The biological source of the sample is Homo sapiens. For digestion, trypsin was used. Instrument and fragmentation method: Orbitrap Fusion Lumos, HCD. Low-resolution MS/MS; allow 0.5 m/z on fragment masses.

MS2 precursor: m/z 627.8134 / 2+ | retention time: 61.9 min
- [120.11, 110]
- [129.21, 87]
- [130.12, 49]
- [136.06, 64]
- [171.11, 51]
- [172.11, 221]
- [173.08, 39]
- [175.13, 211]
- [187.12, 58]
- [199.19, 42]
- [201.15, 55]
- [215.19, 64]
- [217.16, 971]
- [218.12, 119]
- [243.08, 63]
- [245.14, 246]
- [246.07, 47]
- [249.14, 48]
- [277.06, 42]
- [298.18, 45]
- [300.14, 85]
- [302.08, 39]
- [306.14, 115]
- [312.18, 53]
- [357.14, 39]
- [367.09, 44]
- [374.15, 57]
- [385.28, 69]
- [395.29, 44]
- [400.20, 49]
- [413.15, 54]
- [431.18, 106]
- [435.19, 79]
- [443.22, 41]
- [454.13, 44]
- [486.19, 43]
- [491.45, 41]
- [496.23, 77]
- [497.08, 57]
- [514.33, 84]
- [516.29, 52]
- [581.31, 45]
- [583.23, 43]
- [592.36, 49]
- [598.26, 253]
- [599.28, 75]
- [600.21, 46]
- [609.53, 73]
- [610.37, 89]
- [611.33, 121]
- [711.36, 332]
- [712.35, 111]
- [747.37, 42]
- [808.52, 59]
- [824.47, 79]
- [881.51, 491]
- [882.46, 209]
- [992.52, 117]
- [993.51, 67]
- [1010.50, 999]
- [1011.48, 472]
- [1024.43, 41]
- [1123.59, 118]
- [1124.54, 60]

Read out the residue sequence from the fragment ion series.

The precursor m/z of 627.8134 at charge 2+ translates to a neutral mass of 1253.612 Da.

Take water plus a proton (19.018) as the start and read the y series from the C-terminus:
y1 175.13: +156.11 = R
y2 306.14: +131.01 = M
y3 435.19: +129.05 = E
y4 598.26: +163.07 = Y
y5 711.36: +113.10 = L/I
y6 824.47: +113.11 = L/I
y7 881.51: +57.04 = G
y8 1010.50: +128.99 = E
y9 1123.59: +113.09 = L/I
MH+ exceeds the last y ion by 131.03, corresponding to M

b ions: N-terminus first, starting mass one proton (1.007):
b2 245.14: +244.13 = a gap consistent with D + E, or F + P, or L/I + M, or M(+15.99) + P
b3 374.15: +129.01 = E
b4 431.18: +57.03 = G

The match is the peptide MIEGILYEMR. Its calculated mass is 1253.615 Da. The mass differences alone cannot distinguish L from I.

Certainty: 99%
Matched peaks: 136.06 [imm. Y], 175.13 [y1], 217.16 [a2], 245.14 [b2], 306.14 [y2], 374.15 [b3], 413.15 [b4-18], 431.18 [b4], 435.19 [y3], 516.29 [a5], 581.31 [y4-17], 598.26 [y4], 599.28 [y4 M+1], 711.36 [y5], 712.35 [y5 M+1], 824.47 [y6], 881.51 [y7], 882.46 [y7 M+1], 992.52 [y8-18], 1010.50 [y8], 1011.48 [y8 M+1], 1123.59 [y9], 1124.54 [y9 M+1]